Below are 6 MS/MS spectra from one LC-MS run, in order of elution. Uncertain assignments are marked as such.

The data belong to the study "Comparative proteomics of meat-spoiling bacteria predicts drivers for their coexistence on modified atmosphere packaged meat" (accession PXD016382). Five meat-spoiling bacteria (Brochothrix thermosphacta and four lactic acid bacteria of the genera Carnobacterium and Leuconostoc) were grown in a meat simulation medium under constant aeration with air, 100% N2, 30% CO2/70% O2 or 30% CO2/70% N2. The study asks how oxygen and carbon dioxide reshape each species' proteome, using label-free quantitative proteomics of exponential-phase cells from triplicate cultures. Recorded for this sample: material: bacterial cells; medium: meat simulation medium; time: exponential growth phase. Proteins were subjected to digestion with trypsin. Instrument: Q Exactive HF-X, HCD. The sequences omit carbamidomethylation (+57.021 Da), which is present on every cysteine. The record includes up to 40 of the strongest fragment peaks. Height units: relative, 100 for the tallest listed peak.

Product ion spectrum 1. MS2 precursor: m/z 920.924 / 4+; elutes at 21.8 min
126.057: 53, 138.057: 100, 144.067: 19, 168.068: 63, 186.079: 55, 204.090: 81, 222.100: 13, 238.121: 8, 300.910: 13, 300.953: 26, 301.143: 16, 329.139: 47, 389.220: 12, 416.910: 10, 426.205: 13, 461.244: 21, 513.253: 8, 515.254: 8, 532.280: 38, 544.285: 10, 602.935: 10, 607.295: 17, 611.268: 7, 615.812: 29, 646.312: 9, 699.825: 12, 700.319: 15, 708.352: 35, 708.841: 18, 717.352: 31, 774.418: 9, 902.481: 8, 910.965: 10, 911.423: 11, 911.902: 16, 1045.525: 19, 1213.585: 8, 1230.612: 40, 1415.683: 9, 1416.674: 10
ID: no confident match

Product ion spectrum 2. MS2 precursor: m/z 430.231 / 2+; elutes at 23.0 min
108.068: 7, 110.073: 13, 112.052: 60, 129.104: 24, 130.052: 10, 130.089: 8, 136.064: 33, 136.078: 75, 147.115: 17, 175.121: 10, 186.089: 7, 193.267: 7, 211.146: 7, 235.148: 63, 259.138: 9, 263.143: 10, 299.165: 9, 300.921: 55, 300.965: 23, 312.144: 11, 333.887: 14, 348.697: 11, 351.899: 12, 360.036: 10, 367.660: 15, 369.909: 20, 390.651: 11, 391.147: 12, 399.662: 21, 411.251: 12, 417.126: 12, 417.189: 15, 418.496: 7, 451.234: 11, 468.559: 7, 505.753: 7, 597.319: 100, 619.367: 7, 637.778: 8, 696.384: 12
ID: YVGEHVR
Assignment confidence: tentative, 45%
Marked peaks: y1 = 175.121, y3 = 411.251, y5 = 597.319, y5^2 = 299.165, y6 = 696.384, y6^2 = 348.697, b2 = 263.143, a2 = 235.148, imm(H) = 110.073, imm(Y) = 136.078

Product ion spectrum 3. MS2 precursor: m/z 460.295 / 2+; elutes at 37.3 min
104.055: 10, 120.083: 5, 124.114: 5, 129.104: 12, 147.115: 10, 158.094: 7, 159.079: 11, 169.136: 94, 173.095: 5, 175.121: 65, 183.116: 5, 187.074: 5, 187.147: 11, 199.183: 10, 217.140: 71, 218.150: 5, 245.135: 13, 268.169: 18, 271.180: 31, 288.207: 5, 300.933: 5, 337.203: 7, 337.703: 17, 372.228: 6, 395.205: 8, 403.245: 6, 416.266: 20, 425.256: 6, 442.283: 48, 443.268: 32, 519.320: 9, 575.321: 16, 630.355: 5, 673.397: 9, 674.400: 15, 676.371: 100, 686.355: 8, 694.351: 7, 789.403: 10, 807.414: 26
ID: not identified

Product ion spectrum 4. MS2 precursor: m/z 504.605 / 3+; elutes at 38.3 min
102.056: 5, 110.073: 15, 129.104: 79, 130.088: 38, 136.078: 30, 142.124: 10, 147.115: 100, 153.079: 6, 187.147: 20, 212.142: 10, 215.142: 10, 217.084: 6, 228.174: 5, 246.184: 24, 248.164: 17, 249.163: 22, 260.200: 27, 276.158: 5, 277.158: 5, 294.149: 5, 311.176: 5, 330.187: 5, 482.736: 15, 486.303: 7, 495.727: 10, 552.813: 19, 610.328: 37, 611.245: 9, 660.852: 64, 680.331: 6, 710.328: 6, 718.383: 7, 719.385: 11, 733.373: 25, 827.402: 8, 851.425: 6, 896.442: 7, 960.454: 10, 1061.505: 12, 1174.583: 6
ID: unassigned

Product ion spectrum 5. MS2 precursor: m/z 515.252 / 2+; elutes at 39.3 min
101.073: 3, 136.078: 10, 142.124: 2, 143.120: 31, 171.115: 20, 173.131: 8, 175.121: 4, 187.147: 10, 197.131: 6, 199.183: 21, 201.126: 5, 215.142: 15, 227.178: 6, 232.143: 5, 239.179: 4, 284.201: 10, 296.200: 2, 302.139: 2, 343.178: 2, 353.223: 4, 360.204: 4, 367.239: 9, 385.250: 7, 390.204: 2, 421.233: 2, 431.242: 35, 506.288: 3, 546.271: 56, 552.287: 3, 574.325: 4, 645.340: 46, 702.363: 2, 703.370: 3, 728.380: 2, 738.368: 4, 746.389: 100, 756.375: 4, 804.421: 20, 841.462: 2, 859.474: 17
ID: GAYWNYAGK
Assignment confidence: tentative, 50%
Marked peaks: y5 = 552.287, y6 = 738.368, a2 = 101.073, imm(Y) = 136.078

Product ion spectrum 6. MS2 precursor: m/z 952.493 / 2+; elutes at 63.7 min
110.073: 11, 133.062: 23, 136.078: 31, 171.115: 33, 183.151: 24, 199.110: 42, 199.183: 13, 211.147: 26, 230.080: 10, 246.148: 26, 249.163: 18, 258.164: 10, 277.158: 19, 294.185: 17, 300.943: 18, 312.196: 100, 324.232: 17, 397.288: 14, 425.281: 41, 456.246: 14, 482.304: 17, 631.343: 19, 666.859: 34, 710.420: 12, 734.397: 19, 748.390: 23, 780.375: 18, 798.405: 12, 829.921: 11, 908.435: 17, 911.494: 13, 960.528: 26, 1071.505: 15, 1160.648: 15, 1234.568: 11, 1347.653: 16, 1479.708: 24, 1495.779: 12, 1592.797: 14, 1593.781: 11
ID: none found